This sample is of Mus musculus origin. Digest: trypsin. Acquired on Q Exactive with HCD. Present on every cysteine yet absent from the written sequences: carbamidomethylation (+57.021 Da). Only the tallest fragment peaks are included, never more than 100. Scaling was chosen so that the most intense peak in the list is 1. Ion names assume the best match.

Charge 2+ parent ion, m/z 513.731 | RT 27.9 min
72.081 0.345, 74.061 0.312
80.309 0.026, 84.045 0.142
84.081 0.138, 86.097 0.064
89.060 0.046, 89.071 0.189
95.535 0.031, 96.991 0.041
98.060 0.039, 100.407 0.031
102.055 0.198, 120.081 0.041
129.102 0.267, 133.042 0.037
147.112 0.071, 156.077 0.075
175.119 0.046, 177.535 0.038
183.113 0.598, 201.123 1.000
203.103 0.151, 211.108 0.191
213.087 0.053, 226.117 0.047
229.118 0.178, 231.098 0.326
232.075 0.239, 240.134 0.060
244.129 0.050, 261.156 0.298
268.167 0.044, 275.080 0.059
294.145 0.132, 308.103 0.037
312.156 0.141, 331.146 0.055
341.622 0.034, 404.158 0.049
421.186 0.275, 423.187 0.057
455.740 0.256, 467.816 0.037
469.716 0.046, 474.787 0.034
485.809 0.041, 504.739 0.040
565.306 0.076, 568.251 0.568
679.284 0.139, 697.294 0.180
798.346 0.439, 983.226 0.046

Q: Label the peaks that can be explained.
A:
- y1, 147.112
- y2, 261.156
- y3, 421.186
- y4, 568.251
- y5, 697.294
- y6, 798.346
- b2, 229.118
- y1-H2O, 129.102
- y2-NH3, 244.129
- y3-NH3, 404.158
- y5-H2O, 679.284
- b2-H2O, 211.108
- b3-H2O, 312.156
- a1, 102.055
- a2, 201.123
- int. TE-CO, 203.103
- int. TE-H2O, 213.087
- int. TE, 231.098
- int. CN, 275.080
- int. FC, 308.103
- V immonium, 72.081
- T immonium, 74.061
- E-H2O immonium, 84.045
- K-NH3 immonium, 84.081
- F immonium, 120.081
- C(cam) immonium, 133.042

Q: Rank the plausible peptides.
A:
* EVTEFCNK (prob. 0.99)

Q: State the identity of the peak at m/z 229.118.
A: Peak m/z 229.118 -> b2: the first 2 residues (EV), charge 1+.

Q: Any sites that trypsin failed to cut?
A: It has none.

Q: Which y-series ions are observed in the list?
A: y1, y2, y3, y4, y5 and y6.

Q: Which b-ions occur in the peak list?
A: b2.